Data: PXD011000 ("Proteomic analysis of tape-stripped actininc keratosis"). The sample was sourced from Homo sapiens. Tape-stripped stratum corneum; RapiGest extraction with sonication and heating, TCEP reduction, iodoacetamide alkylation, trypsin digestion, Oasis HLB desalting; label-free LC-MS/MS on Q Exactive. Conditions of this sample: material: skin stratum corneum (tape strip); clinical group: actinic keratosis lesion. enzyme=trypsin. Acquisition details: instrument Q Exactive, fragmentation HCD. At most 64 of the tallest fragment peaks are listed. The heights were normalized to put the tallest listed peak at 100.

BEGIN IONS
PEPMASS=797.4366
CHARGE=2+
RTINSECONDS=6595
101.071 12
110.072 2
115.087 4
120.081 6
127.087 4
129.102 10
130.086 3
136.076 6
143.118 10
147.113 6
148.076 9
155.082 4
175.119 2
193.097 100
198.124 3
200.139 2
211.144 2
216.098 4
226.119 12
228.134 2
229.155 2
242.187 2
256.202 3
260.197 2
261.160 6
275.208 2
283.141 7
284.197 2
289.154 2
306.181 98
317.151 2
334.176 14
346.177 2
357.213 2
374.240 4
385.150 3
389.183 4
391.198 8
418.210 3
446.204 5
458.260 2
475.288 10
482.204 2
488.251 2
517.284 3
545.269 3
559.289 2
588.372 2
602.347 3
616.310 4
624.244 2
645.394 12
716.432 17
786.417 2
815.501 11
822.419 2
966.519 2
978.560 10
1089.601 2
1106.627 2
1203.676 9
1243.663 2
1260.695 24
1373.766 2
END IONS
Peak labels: 101.071 (immonium Q); 127.087 (internal GP-CO); 129.102 (y_1-H2O); 130.086 (y_1-NH3); 136.076 (immonium Y); 147.113 (y_1); 155.082 (internal GP); 193.097 (a_1); 198.124 (internal PQ-CO); 200.139 (internal NL-CO); 216.098 (internal TN); 226.119 (internal PQ); 228.134 (internal NL); 242.187 (y_2-H2O); 260.197 (y_2); 283.141 (internal GPQ); 306.181 (a_2); 334.176 (b_2); 357.213 (y_3-NH3); 374.240 (y_3); 389.183 (internal PQY); 391.198 (b_3); 446.204 (internal GPQY); 458.260 (y_4-NH3); 475.288 (y_4); 488.251 (b_4); 559.289 (internal PQYVA); 588.372 (y_5); 602.347 (y_11++); 616.310 (b_5); 645.394 (y_6); 716.432 (y_7); 815.501 (y_8); 978.560 (y_9); 1089.601 (y_10-NH3); 1106.627 (y_10); 1203.676 (y_11); 1243.663 (y_12-NH3); 1260.695 (y_12)
Putative peptide: (+57.02)-YLGPQYVAGITNLK, likely
Neutral mass: 1592.859 Da